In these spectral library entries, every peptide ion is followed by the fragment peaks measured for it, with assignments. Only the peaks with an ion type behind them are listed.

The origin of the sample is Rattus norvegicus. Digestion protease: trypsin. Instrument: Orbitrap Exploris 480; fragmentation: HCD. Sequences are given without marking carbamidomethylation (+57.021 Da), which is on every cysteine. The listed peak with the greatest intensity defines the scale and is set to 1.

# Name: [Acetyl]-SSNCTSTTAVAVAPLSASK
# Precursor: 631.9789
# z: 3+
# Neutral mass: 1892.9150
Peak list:
602.35	1.00 (y6)
673.39	0.65 (y7)
843.50	0.48 (y9)
772.46	0.45 (y8)
392.22	0.16 (y4)
301.68	0.13 (y6^2)
942.57	0.12 (y10)
491.16	0.09 (b4)
505.30	0.08 (y5)
305.18	0.07 (y3)
234.15	0.07 (y2)
369.21	0.06 (internal-APLS)
298.18	0.06 (internal-PLS)
Reliability: very high, 99%

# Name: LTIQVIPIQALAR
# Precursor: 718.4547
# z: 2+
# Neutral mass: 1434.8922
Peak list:
768.47	1.00 (y7)
881.55	0.40 (y8)
980.63	0.28 (y9)
1108.69	0.20 (y10)
242.15	0.10 (internal-IQ)
341.22	0.09 (internal-IQV)
310.21	0.08 (b3-18)
215.14	0.08 (b2)
456.28	0.07 (b4)
343.20	0.07 (internal-TIQ)
187.14	0.07 (a2)
555.35	0.06 (b5)
175.12	0.06 (y1)
1091.65	0.05 (y10-17)
197.13	0.04 (b2-18)
537.34	0.04 (b5-18)
751.44	0.03 (y7-17)
228.13	0.03 (internal-QV)
558.34	0.03 (y5)
183.15	0.03 (internal-IP-28)
200.14	0.03 (internal-QV-28)
211.15	0.02 (internal-IP)
Reliability: very high, 99%